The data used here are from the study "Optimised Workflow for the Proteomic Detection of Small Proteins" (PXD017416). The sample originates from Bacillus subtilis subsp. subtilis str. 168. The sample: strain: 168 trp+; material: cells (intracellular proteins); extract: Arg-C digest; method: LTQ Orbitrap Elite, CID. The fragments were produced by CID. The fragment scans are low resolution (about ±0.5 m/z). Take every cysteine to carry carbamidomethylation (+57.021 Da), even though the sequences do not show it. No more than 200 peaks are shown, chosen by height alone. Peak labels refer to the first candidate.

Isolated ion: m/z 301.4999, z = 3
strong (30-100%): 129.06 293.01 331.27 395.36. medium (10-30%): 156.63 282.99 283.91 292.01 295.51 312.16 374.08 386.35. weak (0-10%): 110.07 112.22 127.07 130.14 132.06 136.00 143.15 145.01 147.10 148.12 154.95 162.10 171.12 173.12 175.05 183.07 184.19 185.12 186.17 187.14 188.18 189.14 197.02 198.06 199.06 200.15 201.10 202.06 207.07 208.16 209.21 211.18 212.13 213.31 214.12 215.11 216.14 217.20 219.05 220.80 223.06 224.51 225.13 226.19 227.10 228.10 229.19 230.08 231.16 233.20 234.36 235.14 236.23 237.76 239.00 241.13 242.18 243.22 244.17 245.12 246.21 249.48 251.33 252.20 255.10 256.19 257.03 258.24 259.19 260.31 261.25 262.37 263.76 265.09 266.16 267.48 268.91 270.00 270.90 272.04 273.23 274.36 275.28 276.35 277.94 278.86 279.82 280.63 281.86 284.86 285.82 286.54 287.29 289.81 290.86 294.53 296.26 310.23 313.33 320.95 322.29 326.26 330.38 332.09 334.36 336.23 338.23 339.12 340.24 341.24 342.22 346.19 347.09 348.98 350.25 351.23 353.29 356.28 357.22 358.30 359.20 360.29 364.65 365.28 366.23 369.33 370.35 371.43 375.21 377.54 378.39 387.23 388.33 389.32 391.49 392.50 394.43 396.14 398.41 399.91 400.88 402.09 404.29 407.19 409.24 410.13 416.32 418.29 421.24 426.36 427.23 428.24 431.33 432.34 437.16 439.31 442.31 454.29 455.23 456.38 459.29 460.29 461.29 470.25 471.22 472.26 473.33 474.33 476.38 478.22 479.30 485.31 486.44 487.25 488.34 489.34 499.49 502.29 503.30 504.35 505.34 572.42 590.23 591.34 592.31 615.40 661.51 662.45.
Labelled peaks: y1 +R 175.05, y2 +H 312.16, y2++ 156.63, y3 +D 427.23, y4 +Y 590.23, y5++ +A 331.27, y6++ +K 395.36, b2 +LK 242.18, b5 +AYD 591.34, y5-H2O++ 322.29, y6-H2O++ 386.35, b2-NH3 225.13, imm. Y 136.00, y3 iso1 428.24, b5 iso1 592.31
Possible peptides: {"LKAYDHR": "99%"}
Intensity explained: 37% | Bond coverage: 6 of 6 | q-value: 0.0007 | Protein match: Small ribosomal subunit protein uS10 (rpsJ, P21471) | Residues: 10-16 | Residues the ladder does not order: none